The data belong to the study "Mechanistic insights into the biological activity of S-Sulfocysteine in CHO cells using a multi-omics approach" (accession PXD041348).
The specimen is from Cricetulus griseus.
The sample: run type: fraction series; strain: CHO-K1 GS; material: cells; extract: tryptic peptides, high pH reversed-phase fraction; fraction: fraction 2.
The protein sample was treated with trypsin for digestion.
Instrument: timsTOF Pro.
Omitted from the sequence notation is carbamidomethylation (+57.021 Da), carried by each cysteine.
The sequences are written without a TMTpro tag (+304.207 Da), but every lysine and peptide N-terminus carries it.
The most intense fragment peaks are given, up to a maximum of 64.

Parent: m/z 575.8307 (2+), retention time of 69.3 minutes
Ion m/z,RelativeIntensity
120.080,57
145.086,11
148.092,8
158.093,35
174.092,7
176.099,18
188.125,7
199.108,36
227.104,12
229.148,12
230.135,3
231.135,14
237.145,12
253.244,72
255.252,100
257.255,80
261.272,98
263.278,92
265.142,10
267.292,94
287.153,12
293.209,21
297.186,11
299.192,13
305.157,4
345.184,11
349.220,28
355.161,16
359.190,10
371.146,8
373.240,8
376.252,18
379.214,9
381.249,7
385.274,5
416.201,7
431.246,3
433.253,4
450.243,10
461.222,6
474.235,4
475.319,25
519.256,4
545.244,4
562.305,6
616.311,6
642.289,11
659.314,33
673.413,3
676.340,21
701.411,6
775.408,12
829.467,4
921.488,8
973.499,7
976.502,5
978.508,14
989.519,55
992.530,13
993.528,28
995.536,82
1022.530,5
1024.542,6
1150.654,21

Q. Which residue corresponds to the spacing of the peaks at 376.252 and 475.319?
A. Delta = 99.067; match: valine (V) (residue mass 99.068).

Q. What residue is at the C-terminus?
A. Arginine [R].

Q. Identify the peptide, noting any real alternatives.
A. AVPEQFR
Est. probability: 90%

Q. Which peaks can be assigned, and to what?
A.
  120.080 F immonium
  158.093 y(1)-17
  659.314 y(5)-17
  475.319 b(2)
  676.340 y(5)
  1150.654 p
  376.252 b(1)
  775.408 y(6)
  450.243 y(3)
  701.411 b(4)
  829.467 b(5)
  305.157 y(2)-17